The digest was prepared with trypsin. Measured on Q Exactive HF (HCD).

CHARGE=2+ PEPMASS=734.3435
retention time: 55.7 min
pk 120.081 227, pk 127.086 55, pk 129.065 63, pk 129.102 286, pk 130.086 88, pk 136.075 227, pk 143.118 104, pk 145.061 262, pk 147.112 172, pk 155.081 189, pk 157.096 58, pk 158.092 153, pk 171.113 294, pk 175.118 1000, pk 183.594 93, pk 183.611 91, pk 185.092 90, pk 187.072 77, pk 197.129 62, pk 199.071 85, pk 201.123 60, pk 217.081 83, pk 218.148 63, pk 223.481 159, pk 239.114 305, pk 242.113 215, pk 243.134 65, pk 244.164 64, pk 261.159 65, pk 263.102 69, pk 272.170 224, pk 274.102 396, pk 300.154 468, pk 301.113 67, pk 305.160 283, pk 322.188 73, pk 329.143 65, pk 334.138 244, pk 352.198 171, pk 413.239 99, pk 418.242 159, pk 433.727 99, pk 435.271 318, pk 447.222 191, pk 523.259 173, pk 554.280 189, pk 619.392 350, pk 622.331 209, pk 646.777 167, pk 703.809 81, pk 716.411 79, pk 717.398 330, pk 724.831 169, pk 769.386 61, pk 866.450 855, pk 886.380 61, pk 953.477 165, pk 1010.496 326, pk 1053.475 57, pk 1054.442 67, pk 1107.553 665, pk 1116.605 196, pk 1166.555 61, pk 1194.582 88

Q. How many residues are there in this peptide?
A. Its length is 14 residues.

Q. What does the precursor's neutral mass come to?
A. Evaluating 2 × (m/z − 1.00728) gives 1466.672 Da.

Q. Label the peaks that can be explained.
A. 120.081 is immonium F, 127.086 is PG-CO internal, 145.061 is b2, 155.081 is PG internal, 157.096 is SP-CO internal, 158.092 is y1-NH3, 175.118 is y1, 185.092 is SP internal, 187.072 is GE internal, 199.071 is ES-H2O internal, 217.081 is ES internal, 242.113 is SPG internal, 274.102 is b3, 305.160 is y2-NH3, 322.188 is y2, 329.143 is SPGS internal, 433.727 is y7++, 523.259 is y4, 554.280 is y10++, 622.331 is y5, 769.386 is y6, 866.450 is y7, 953.477 is y8, 1010.496 is y9, 1107.553 is y10, 1194.582 is y11

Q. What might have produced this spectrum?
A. SGESPGSPFVSNFR, probability 99%

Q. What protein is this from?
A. Isoform 3 of TSC22 domain family protein 3 (Tsc22d3, Q9Z2S7-3), residues 34 to 47; it is shared, with other genes numbering 1.